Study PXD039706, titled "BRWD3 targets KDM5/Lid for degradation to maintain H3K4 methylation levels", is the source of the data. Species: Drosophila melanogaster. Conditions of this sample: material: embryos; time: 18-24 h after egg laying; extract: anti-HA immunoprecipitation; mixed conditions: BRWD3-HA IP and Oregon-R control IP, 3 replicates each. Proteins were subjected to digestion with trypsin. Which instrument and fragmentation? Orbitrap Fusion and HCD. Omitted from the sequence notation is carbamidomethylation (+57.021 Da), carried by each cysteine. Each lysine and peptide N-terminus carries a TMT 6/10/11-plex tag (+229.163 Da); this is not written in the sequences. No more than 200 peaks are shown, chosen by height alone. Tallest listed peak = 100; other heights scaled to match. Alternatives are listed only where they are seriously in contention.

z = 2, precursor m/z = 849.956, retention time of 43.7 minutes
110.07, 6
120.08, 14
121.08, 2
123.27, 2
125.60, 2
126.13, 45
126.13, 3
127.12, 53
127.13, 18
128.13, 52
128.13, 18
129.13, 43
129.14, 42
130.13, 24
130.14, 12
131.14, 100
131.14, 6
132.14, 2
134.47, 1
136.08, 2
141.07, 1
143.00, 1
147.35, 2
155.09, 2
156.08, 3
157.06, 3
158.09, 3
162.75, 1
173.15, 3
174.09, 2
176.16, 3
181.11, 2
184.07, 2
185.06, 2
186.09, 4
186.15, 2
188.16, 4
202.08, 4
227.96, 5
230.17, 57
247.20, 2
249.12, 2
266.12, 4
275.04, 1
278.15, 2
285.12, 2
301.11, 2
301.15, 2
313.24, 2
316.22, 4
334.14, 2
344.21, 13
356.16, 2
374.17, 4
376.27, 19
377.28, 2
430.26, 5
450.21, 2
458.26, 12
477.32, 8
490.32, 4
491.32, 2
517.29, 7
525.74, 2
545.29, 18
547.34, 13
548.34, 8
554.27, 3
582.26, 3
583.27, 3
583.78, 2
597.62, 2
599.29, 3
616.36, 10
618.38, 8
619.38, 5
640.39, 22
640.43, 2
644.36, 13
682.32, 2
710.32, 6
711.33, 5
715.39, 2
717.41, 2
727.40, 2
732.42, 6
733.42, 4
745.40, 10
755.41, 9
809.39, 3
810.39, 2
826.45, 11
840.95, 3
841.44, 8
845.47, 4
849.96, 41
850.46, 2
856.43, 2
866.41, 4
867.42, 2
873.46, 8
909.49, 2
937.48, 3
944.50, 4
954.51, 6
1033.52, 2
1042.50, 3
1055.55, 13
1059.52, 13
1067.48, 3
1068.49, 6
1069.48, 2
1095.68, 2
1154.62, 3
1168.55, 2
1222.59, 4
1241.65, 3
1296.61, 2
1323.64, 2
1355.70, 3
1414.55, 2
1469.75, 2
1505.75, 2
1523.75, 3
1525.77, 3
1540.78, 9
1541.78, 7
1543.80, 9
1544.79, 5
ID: NNSVTQADYTK
Match confidence: almost certain
PTMs: only the fixed ones; Theoretical neutral mass: 1697.8990 Da; Bond coverage: 10 of 10; Taxon: Drosophila melanogaster
Annotated peaks: y1 +K 376.27; y2 +T 477.32; y3 +Y 640.39; y4 +D 755.41; y5 +A 826.45; y6 +Q 954.51; y7 +T 1055.55; y8 +V 1154.62; y9 +S 1241.65; y10 +N 1355.70; b1 +N 344.21; b2 +N 458.26; b3 +S 545.29; b4 +V 644.36; b5 +T 745.40; b6 +Q 873.46; b7 +A 944.50; b8 +D 1059.52; b9 +Y 1222.59; b10 +T 1323.64; y6-NH3 937.48; b5-H2O 727.40; b6-NH3 856.43; b8-NH3 1042.50; a1 316.22; a2 430.26; a3 517.29; a4 616.36; a5 717.41; a6 845.47; p-H2O++ 840.95; p-NH3++ 841.44; p++ 849.96; NS-CO internal 174.09; NS-H2O internal 184.07; NS internal 202.08; NSV internal 301.15; immonium Y 136.08; cleaved tag 230.17; reporter ion 126.13; reporter ion 126.13; reporter ion 127.12; reporter ion 127.13; reporter ion 128.13; reporter ion 128.13; reporter ion 129.13; reporter ion 129.14; reporter ion 130.13; reporter ion 130.14; reporter ion 131.14; reporter ion 131.14; reporter ion isotope 132.14; y1 isotope 377.28; p++ isotope 850.46